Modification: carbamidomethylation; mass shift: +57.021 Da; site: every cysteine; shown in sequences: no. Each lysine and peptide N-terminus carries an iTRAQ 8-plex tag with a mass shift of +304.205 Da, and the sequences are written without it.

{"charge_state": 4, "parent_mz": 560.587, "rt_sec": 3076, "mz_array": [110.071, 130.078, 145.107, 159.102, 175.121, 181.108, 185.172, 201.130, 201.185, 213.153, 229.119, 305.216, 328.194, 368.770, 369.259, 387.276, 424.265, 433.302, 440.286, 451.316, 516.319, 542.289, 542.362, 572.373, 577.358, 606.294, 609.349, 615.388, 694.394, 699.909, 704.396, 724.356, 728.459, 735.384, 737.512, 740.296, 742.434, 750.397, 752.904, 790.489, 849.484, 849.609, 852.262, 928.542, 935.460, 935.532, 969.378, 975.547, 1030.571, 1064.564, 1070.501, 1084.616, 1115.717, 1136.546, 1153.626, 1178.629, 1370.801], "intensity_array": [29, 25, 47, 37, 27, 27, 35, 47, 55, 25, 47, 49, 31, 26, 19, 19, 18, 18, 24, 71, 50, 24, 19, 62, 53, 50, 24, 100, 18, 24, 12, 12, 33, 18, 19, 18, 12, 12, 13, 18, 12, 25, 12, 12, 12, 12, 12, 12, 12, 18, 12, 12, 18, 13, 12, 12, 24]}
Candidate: KLSTDMNLIVEVLR - very high, 99%
Molecular formula: C85[13C]14H175N25[15N]2O28S; Monoisotopic mass: 2238.3231 Da; Matched intensity: 26%; Bonds covered: 8 of 13; Protein: La ribonucleoprotein 4B (LARP4B, A0ABI7Z6D8); Organism: Felis catus; Precursor neutral mass: 2238.319 Da; Order not shown by the fragments: L2-D5, M6-N7, V12-L13
Interpreted peaks: 615.388: y5, 577.358: b5++, 516.319: y4, 305.216: intact tag, 728.459: y6, 175.121: y1, 699.909: b7++, 369.259: b1++, 387.276: y3, 737.512: b1

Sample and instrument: Material from Felis catus was analysed. Protein cleavage by trypsin. Source instrument: TripleTOF 5600.